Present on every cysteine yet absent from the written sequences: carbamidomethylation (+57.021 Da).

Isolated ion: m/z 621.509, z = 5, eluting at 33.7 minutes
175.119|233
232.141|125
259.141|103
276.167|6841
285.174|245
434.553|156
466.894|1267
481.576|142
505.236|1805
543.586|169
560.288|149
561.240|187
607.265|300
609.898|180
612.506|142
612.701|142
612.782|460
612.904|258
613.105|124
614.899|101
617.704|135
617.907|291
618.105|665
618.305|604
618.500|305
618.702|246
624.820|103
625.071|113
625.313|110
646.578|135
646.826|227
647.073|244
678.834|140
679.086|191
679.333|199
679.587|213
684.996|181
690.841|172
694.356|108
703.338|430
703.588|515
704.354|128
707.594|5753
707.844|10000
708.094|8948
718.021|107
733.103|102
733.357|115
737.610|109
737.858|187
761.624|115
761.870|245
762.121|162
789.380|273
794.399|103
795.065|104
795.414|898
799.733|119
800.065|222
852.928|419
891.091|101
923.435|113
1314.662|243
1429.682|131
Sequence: RGESMQPNRRADDNATIRVTNLSEDTR with an M+1 precursor
Confidence in the match: probable, 90%
Modified residues: none
Share of listed intensity explained: 31%
Bonds covered: 7 of 26
Source protein: Eukaryotic translation initiation factor 3 subunit G (EIF3G, O75821)
Measured neutral mass: 3102.509 Da (M+1 peak)
Ions assigned: 175.119 = y1, 259.141 = y2-NH3, 276.167 = y2, 466.894 = b12+++, 505.236 = b13+++, 561.240 = b5, 607.265 = y5, 617.704 = precursor-H2O^5, 617.907 = precursor-NH3^5, 618.105 = precursor-NH3^5 iso1, 618.305 = precursor-NH3^5 iso2, 618.500 = precursor-NH3^5 iso3, 690.841 = b12-H2O++, 694.356 = y12-NH3++, 795.065 = b21+++, 795.414 = y14++, 852.928 = y15++

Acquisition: Taxon: Homo sapiens. Peptides were produced with trypsin as the protease. Precursors were fragmented using HCD.